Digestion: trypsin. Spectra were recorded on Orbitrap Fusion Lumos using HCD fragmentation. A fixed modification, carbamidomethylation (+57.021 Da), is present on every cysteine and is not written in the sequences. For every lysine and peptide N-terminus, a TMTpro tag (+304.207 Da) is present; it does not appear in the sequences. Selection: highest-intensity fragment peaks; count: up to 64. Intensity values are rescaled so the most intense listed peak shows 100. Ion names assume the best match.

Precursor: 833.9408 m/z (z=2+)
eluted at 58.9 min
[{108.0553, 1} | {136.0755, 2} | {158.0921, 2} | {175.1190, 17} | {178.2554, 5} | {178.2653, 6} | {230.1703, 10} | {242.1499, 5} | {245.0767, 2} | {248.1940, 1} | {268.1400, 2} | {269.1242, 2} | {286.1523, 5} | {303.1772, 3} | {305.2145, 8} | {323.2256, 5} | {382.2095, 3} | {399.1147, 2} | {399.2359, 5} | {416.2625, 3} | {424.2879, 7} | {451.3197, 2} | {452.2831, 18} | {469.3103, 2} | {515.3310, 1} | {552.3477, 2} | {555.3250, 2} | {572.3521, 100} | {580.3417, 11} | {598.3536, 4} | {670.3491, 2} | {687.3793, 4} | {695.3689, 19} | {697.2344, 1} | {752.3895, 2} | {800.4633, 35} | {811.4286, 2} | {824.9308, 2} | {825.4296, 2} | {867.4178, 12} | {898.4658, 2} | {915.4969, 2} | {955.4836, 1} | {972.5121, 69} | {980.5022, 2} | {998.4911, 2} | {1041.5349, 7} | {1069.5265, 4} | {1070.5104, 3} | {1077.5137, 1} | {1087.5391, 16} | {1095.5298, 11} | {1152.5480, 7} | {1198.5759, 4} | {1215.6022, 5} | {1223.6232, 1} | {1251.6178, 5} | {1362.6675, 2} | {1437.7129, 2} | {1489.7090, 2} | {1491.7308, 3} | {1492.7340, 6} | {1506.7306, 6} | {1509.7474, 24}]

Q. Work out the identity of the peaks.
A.
* 175.1190 = y1 +R
* 303.1772 = y2 +Q
* 416.2625 = y3 +L
* 515.3310 = y4 +V
* 572.3521 = y5 +G
* 687.3793 = y6 +D
* 800.4633 = y7 +I
* 915.4969 = y8 +D
* 972.5121 = y9 +G
* 1087.5391 = y10 +N[+0.9840]
* 1215.6022 = y11 +Q
* 452.2831 = b1 +F
* 580.3417 = b2 +Q
* 695.3689 = b3 +N[+0.9840]
* 752.3895 = b4 +G
* 867.4178 = b5 +D
* 980.5022 = b6 +I
* 1095.5298 = b7 +D
* 1152.5480 = b8 +G
* 1251.6178 = b9 +V
* 158.0921 = y1-NH3
* 286.1523 = y2-NH3
* 399.2359 = y3-NH3
* 555.3250 = y5-NH3
* 670.3491 = y6-NH3
* 898.4658 = y8-NH3
* 955.4836 = y9-NH3
* 1069.5265 = y10-H2O
* 1070.5104 = y10-NH3
* 1198.5759 = y11-NH3
* 1077.5137 = b7-H2O
* 424.2879 = a1
* 552.3477 = a2
* 1223.6232 = a9
* 824.9308 = precursor-H2O^2
* 825.4296 = precursor-NH3^2
* 242.1499 = int LQ
* 305.2145 = intact tag

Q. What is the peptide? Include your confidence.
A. FQN[+0.9840]GDIDGVLQR
Confidence in the match: 0.99

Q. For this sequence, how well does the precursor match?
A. Taking 833.9396 as the calculated m/z, the error equals +1.4 ppm.

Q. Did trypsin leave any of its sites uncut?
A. No, none.